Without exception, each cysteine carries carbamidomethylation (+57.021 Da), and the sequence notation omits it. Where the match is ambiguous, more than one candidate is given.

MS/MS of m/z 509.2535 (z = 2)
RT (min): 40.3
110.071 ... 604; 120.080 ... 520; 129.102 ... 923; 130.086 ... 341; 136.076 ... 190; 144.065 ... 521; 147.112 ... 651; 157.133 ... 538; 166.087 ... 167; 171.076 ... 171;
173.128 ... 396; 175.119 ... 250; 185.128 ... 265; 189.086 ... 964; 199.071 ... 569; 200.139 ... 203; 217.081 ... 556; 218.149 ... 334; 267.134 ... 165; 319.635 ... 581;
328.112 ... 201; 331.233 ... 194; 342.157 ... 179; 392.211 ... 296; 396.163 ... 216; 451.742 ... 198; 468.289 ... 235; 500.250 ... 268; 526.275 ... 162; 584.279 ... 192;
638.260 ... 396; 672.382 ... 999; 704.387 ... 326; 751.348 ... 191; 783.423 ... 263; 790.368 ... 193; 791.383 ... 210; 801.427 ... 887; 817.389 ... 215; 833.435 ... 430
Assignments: y1 +K (147.11) | y2 +A (218.15) | y3 +I (331.23) | y4 +H (468.29) | y6 +GF (672.38) | y7 +E (801.43) | y8++ +T (451.74) | b2 +DT (217.08) | y1-H2O (129.10) | y1-NH3 (130.09) | y2-H2O (200.14) | y7-H2O (783.42) | y7-H2O++ (392.21) | b2-H2O (199.07) | b3-H2O (328.11) | a2 (189.09) | prec-H2O++ (500.25) | int(IA-CO) (157.13) | int(IA) (185.13) | int(GFH) (342.16) | H immonium (110.07) | F immonium (120.08)
Likeliest peptide: DTEGFHIAK
P(correct): 0.99
Modifications: none; Chemical formula: C45H68N12O15; Theoretical neutral mass: 1016.4927 Da; Precursor mass error: -0.3 ppm; Bond coverage: 7 of 8; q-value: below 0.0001

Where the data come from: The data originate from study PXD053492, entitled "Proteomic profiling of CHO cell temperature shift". This one is from Cricetulus griseus. The proteins were cleaved with trypsin. Fragmentation: HCD; instrument: Orbitrap Eclipse.